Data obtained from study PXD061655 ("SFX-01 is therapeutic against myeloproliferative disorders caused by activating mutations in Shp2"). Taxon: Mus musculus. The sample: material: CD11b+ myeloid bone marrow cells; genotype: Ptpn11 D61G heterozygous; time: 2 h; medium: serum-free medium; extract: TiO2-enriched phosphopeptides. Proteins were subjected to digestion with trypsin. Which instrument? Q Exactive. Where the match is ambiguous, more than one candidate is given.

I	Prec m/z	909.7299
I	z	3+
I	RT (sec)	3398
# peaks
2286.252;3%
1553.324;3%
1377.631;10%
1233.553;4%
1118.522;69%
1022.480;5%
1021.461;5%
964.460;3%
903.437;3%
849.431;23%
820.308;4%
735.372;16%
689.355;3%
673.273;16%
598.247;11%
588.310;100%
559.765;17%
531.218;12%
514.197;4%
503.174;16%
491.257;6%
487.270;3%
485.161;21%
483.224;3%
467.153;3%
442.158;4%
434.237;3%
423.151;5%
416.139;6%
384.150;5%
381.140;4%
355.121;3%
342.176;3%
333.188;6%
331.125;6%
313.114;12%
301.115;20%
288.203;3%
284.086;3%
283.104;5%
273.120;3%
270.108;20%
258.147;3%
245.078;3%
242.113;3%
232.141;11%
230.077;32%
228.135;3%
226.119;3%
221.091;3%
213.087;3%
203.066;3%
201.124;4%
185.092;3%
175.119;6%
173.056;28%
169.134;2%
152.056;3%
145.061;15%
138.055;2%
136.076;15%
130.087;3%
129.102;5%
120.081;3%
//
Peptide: [+43.0058]-EGADSLGVQGTEYGSDPGDNFPGTTGR
ID confidence: 0.90
PTMs: carbamylation on the N-terminus | Elemental formula: C112H167N33O47 | Calculated monoisotopic mass: 2726.1692 Da | Share of listed intensity explained: 85% | Bond coverage: 18 of 26 | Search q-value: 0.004 | From protein: Apolipoprotein B receptor (Apobr, Q8VBT6) | Protein positions: 280-306 | Protein's organism: Mus musculus | Precursor neutral mass: 2726.168 Da
Assigned peaks: 120.081 = imm(F); 136.076 = imm(Y); 145.061 = a1; 173.056 = b1; 175.119 = y1; 185.092 = internal DP-CO; 201.124 = internal SL; 203.066 = internal DS; 213.087 = internal DP; 221.091 = internal YG; 228.135 = internal VQ; 230.077 = b2; 232.141 = y2; 258.147 = internal SLG; 270.108 = internal DPG; 273.120 = a3; 283.104 = b3-H2O; 301.115 = b3; 331.125 = internal GADS; 333.188 = y3; 342.176 = internal GVQG; 384.150 = internal PGDN; 416.139 = b4; 423.151 = internal YGSD; 434.237 = y4; 485.161 = b5-H2O; 491.257 = y5; 503.174 = b5; 531.218 = internal PGDNF; 559.765 = y11++; 588.310 = y6; 598.247 = b6-H2O; 673.273 = b7; 735.372 = y7; 849.431 = y8; 964.460 = y9; 1021.461 = y10; 1118.522 = y11; 1233.553 = y12